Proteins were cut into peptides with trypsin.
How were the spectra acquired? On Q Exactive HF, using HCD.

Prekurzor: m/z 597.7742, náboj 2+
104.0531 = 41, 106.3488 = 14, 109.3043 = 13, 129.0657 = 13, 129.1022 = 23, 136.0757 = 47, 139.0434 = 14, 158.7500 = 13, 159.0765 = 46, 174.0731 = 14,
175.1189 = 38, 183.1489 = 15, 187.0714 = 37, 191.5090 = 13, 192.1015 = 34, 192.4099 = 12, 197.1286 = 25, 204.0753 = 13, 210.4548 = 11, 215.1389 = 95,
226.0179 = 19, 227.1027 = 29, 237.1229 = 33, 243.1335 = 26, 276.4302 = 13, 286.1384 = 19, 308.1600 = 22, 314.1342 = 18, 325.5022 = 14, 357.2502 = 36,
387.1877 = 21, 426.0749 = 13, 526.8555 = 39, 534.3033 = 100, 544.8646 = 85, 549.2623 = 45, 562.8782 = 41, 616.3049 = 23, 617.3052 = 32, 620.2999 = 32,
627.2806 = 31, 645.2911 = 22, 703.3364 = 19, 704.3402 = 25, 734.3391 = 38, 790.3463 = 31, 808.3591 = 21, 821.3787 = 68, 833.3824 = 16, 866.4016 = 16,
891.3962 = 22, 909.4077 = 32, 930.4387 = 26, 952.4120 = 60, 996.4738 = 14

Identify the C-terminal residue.
Residue: arginine (R).

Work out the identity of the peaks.
175.1189: y1 +R
549.2623: y5
620.2999: y6 +A
734.3391: y7 +N
821.3787: y8 +S
952.4120: y9 +M
243.1335: b2 +EI
215.1389: a2
104.0531: immonium M

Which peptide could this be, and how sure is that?
EIMSNASESAR (prob. 0.99)

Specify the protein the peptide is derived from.
Probable chlorophyll(ide) b reductase NYC1, chloroplastic (NYC1, Q93ZA0, Arabidopsis thaliana), residues 211 to 221; it is shared, with other genes numbering 1.

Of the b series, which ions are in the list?
b2.

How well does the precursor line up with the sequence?
Referenced to the computed m/z of 597.7746, the error is -0.7 ppm.

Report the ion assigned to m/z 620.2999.
m/z: 620.2999 | Ion: y6 | Description: the last 6 residues (ASESAR), charge 1+